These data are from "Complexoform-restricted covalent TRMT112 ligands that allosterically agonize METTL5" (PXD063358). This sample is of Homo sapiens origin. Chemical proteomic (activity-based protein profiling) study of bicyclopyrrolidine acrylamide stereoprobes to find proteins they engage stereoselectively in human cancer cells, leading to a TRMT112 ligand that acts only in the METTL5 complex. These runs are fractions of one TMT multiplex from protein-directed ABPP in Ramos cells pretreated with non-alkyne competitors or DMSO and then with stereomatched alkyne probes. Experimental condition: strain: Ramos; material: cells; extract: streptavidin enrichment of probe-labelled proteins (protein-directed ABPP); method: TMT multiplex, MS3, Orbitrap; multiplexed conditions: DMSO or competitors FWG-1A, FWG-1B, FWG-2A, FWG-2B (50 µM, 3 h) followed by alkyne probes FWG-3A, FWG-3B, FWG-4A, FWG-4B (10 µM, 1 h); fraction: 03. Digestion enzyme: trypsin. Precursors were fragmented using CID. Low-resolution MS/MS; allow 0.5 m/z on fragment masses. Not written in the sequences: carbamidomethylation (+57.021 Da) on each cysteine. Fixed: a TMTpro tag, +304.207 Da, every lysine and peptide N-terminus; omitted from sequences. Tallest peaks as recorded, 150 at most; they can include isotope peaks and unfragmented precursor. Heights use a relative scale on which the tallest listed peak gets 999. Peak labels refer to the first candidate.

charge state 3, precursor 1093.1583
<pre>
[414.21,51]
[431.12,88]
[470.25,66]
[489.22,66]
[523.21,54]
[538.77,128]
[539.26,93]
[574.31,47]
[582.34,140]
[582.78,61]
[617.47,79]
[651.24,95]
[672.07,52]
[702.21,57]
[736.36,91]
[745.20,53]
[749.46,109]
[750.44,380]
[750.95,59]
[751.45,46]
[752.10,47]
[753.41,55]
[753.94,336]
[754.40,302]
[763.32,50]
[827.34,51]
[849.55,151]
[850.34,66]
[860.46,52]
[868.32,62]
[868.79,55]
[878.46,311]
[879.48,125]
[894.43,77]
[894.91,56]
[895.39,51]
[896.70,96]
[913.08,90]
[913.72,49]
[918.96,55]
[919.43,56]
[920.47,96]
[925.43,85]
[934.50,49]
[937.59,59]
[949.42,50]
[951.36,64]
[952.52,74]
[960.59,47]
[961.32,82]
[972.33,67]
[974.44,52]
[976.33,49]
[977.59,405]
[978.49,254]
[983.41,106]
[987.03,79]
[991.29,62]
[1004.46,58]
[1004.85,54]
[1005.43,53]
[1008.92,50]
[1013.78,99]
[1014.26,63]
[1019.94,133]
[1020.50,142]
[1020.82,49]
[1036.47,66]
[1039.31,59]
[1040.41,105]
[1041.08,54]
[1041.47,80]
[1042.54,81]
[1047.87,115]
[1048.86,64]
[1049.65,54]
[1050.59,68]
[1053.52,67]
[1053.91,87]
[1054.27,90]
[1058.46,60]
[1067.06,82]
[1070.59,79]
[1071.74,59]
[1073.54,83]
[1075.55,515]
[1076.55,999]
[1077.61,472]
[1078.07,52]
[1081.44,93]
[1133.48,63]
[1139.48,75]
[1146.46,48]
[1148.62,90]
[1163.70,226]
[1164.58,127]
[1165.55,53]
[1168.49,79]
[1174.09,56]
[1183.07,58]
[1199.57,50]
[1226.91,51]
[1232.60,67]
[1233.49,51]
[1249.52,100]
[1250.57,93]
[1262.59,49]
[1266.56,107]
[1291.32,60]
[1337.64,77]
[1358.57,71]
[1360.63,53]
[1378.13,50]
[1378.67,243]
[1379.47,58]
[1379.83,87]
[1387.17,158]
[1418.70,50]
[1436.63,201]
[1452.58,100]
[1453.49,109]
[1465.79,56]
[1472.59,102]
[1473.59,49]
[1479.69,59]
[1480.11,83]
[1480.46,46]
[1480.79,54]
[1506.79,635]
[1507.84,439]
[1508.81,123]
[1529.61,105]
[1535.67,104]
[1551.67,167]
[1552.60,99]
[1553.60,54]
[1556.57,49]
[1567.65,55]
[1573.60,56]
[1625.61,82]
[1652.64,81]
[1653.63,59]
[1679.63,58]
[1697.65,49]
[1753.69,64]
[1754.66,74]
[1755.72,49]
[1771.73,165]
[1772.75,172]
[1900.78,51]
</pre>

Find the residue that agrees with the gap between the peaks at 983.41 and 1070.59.
A difference of 87.18 is observed; it matches serine (S), residue mass 87.03.

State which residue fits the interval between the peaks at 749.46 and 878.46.
The two peaks differ by 129.00; this matches glutamate (E), residue mass 129.04.

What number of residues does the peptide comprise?
27 residues in total.

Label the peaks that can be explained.
mz,ion
538.77,b7++
582.34,b8++
736.36,y7+
749.46,b4+
753.94,b11++
860.46,b5-H2O+
878.46,b5+
879.48,b5+ isotope
977.59,b6+
978.49,b6+ isotope
983.41,y9+
1040.41,b16++
1070.59,y10+
1071.74,y10+ isotope
1076.55,b7+
1077.61,b7+ isotope
1163.70,b8+
1164.58,b8+ isotope
1232.60,b9-H2O+
1233.49,b9-H2O+ isotope
1358.57,y12+
1378.67,b10+
1379.47,b10+ isotope
1472.59,y13+
1473.59,y13+ isotope
1480.11,b24++
1506.79,b11+
1507.84,b11+ isotope
1529.61,b25++
1573.60,y14+
1771.73,y16+
1772.75,y16+ isotope

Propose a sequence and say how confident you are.
ESDLEVVSSQQPTTNCQSSCTEGEVTT - near certain, 99%

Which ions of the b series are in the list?
b4, b5, b6, b7, b8, b10, b11, b16, b24 and b25.

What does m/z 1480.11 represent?
The peak at m/z 1480.11 is assigned to b24++, which represents the first 24 residues (ESDLEVVSSQQPTTNCQSSCTEGE), charge 2+.